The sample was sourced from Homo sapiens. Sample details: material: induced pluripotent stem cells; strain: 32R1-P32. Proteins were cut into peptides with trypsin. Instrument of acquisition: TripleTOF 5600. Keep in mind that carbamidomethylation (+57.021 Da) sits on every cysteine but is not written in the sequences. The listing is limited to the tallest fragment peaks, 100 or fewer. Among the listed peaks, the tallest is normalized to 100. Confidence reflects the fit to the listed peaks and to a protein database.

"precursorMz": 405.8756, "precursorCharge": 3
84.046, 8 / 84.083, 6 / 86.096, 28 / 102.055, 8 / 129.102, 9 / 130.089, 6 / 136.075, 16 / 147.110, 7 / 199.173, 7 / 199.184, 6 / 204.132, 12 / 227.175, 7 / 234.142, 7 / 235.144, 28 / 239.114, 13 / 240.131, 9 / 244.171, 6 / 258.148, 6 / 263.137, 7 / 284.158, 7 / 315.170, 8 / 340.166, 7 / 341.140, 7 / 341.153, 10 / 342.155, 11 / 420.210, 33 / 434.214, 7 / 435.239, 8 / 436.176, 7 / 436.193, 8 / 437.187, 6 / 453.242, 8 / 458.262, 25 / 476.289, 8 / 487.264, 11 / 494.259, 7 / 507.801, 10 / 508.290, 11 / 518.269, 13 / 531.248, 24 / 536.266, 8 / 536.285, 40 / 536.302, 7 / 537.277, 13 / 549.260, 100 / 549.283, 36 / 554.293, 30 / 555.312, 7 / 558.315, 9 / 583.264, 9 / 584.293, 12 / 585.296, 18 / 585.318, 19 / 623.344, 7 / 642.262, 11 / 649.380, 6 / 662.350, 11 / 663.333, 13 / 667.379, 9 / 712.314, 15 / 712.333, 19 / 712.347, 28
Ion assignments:
| m/z | ion |
|---|---|
| 147.110 | y1 +K |
| 204.132 | y2 +G |
| 420.210 | y4 +SE |
| 549.260 | y5 +E |
| 239.114 | b2 +TH |
| 340.166 | b3 +T |
| 453.242 | b4 +I |
| 554.293 | b5 +T |
| 667.379 | b6 +I |
| 129.102 | y1-H2O |
| 315.170 | y3-H2O |
| 531.248 | y5-H2O |
| 549.283 | y10-NH3++ |
| 435.239 | b4-H2O |
| 536.285 | b5-H2O |
| 84.046 | immonium E-H2O |
| 86.096 | immonium L/I |
| 102.055 | immonium E |
Suggested sequence: THTITIESEGK, probability 99%
Precursor error: -7.6 ppm
Backbone bonds with an ion: 8 of 10
Precursor neutral mass: 1214.605 Da